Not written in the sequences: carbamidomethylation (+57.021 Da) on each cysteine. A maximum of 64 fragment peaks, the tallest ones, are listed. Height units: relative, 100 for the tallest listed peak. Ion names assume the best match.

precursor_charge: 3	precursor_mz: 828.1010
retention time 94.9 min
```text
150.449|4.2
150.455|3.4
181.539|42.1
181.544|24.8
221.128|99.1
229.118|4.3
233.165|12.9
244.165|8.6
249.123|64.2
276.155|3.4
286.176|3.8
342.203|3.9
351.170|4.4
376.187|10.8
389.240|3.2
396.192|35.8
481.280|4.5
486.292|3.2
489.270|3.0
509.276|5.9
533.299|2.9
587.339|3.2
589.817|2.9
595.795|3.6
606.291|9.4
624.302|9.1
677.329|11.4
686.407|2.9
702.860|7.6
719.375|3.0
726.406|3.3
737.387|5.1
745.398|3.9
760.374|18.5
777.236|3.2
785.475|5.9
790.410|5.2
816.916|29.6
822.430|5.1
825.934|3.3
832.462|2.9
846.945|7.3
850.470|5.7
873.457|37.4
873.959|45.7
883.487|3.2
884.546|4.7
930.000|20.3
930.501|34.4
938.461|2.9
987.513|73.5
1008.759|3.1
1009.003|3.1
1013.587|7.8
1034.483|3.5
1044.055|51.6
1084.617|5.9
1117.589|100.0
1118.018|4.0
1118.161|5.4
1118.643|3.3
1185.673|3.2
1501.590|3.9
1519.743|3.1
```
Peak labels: 276.16: y2; 389.24: y3; 606.29: y5; 677.33: y6; 790.41: y7; 1034.48: y9; 595.80: y10 2+; 702.86: y12 2+; 1519.74: y13; 760.37: y13 2+; 816.92: y14 2+; 873.46: y15 2+; 930.00: y16 2+; 987.51: y17 2+; 1044.06: y18 2+; 1117.59: y19 2+; 745.40: y19 3+; 249.12: b2; 396.19: b3; 509.28: b4; 624.30: b5; 737.39: b6; 850.47: b7; 846.95: b14 2+; 719.38: b6-H2O; 832.46: b7-H2O; 930.50: b16-NH3 2+; 221.13: a2; 481.28: a4; 822.43: prec-NH3 3+; 229.12: int(ID); 342.20: int(IDI); 376.19: int(FID); 489.27: int(FIDI); 873.96: y15 2+ isotope
Potential peptides:
  TFFIDILLDTIRDEIAGCIEK: 0.99
PTMs: only the fixed ones
Molecular formula: C112H180N26O35S
Cleavages seen: 15 of 20
Protein: 26S proteasome non-ATPase regulatory subunit 8 (PSMD8, P48556)
Organism: Homo sapiens
Order taken from the database: T1-F2, T10-I11, D13-E14, G17-C18, E20-K21

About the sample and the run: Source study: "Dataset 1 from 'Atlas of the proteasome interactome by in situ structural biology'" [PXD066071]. This one is from Homo sapiens. Conditions of this sample: treatment: in situ SDA crosslinking with UV; fraction: SEC fraction 5. The digest was prepared with trypsin. Instrument: Orbitrap Eclipse.